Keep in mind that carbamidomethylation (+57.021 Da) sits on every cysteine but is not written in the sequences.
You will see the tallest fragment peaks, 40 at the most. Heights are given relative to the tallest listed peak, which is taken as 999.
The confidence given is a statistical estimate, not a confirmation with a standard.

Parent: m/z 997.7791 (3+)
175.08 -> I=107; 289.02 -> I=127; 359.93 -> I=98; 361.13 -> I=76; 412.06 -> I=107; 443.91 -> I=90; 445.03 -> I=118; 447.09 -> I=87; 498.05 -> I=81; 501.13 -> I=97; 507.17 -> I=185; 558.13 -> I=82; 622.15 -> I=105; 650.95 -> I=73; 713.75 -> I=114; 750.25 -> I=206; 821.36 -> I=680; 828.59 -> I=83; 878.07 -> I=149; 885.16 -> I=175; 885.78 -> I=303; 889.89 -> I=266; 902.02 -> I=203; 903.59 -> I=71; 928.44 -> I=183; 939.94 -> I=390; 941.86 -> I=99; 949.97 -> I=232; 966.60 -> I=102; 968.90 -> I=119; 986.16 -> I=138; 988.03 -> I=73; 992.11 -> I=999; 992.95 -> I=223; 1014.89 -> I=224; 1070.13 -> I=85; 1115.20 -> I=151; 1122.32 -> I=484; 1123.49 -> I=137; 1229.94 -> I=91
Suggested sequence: SSNASSSQSQEEKPTSQLNNHQDASSSR 99%
Calculated mass: 2990.3198 Da; Precursor error: -1.4 ppm; Bonds covered: 16 of 27; Protein: CIN85 and CD2AP related, isoform J (cindr, A0A0B4KI34); Protein positions: 861-888; Taxon: Drosophila melanogaster
Explained peaks: 175.08 y1+; 289.02 b3+; 359.93 b4+; 447.09 b5+; 501.13 y9++; 507.17 y5+; 558.13 y10++; 622.15 y6+; 750.25 y7+; 821.36 y15++; 878.07 y24+++; 885.78 y16++; 902.02 y25+++; 939.94 y26+++ or b27+++; 949.97 y17++; 968.90 y27+++; 992.11 prec-H2O+++; 1014.89 y18++; 1122.32 y20++; 1229.94 y22++

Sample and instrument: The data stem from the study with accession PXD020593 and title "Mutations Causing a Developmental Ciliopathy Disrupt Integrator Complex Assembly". The study's record names Drosophila melanogaster and Homo sapiens. Experimental condition: strain: S2. Proteins were digested with trypsin. Instrument used: Orbitrap Fusion. Low-resolution MS/MS; allow 0.5 m/z on fragment masses.